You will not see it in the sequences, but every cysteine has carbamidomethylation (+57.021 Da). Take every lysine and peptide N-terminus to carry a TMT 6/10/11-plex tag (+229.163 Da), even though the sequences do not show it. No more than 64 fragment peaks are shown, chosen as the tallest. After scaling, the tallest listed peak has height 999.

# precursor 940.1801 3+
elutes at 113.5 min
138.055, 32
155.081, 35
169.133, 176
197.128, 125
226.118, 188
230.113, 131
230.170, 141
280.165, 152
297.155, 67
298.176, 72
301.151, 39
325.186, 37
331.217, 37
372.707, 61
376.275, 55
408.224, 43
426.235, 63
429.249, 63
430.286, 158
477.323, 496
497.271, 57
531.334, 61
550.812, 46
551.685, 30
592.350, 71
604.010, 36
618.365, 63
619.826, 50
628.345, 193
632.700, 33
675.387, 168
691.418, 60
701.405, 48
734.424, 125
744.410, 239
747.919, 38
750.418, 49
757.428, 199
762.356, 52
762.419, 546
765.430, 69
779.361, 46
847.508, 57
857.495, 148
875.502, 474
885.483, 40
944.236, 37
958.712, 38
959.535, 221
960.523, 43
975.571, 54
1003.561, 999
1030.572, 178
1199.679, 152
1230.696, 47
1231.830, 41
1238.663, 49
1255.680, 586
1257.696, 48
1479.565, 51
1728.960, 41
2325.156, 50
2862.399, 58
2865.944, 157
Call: TVTSGSIQPVTQAPQAGQM[Oxidation]VDTK
Probability: 0.90
PTMs: oxidation on M19
Molecular formula: C114[13C]8H206N30[15N]2O41S
Monoisotopic mass: 2817.4948 Da
Mass error: +8.4 ppm
Share of listed intensity explained: 78%
Bonds covered: 13 of 22
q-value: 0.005
From protein: Rab11 family-interacting protein 5 (RAB11FIP5, Q9BXF6)
Position in protein: 561-583
Precursor neutral mass: 2817.518 Da
Order not shown by the fragments: P9-V10, T11-M19
Matched peaks:
ion	m/z
y_1	376.28
y_2	477.32
y_3	592.35
y_4	691.42
b_1	331.22
b_2	430.29
b_3	531.33
b_4	618.37
b_5	675.39
b_6	762.42
b_7	875.50
b_8	1003.56
b_10	1199.68
y_7-CH4SO	959.54
y_8-CH4SO	1030.57
y_10-CH4SO	1255.68
b_6-H2O	744.41
b_7-H2O	857.50
b_21-NH3	2325.16
a_6	734.42
a_7	847.51
a_8	975.57
int PV-CO	169.13
int PV	197.13
int QP	226.12
int TQ	230.11
int PVT-H2O	280.17
int QAP	297.16
int PVT	298.18
int TQA	301.15
int QPV	325.19
int SIQP	426.24
int PVTQA	497.27
tag ion	230.17

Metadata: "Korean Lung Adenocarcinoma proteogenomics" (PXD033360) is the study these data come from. Organism: Homo sapiens. Recorded for this sample: material: lung tissue; clinical group: never-smoker lung adenocarcinoma without EGFR or ALK alteration; extract: tryptic peptides, high-pH reversed-phase fraction, global proteome; fraction: 20. Digestion of the proteins employed trypsin. The spectra come from Q Exactive, and fragmentation was by HCD.